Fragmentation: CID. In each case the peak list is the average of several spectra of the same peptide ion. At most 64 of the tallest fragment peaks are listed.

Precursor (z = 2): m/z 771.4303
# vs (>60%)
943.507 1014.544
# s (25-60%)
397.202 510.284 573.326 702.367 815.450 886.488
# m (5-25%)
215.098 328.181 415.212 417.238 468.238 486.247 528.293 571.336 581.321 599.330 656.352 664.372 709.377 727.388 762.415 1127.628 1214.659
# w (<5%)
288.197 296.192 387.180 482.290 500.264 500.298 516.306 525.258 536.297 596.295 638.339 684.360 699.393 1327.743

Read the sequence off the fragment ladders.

Precursor: m/z 771.4303; charge: 2+; neutral mass: 1540.846 Da.

y series, C-terminal end first, starting from the mass of water plus a proton (19.018):
y2 288.197: +269.179 = possibly L/I + R
y3 417.238: +129.041 = E
y4 516.306: +99.068 = V
y5 573.326: +57.020 = G
y6 702.367: +129.041 = E
y7 815.450: +113.083 = L/I
y8 886.488: +71.038 = A
y9 943.507: +57.019 = G
y10 1014.544: +71.037 = A
y11 1127.628: +113.084 = L/I
y12 1214.659: +87.031 = S
y13 1327.743: +113.084 = L/I
From the final y ion to the full peptide (MH+): 214.11 = possibly D + V

b ions, from the N-terminus, starting at a proton (1.007):
b2 215.098: +214.091 = possibly D + V
b3 328.181: +113.083 = L/I
b4 415.212: +87.031 = S
b5 528.293: +113.081 = L/I
b6 599.330: +71.037 = A
b7 656.352: +57.022 = G
b8 727.388: +71.036 = A

From these steps alone: [gap 214.091]LSLAGALEGVE[gap 269.179]. Leu and Ile weigh the same, so both are written L.

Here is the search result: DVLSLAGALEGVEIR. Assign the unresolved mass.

214.091 = DV (calculated 214.095)
269.179 = IR (calculated 269.185)
Whole peptide: calculated 1540.846 Da, measured 1540.846.

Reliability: very strong, 99%
Labelled peaks:
y9 943.51
y10 1014.54
y7 815.45
b4-H2O 397.20
y6 702.37
y5 573.33
b5-H2O 510.28
y8 886.49
y12 1214.66
b4 415.21
y11 1127.63
b6 599.33
b3 328.18
b8 727.39
y3 417.24
b5 528.29
b2 215.10
b7 656.35
b6-H2O 581.32
b8-H2O 709.38
y13 2+ 664.37
a6 571.34
precursor-H2O 2+ 762.42
b7-H2O 638.34
y2 288.20
y4 516.31
a5 500.30
y13 1327.74
a8 699.39
y6-H2O 684.36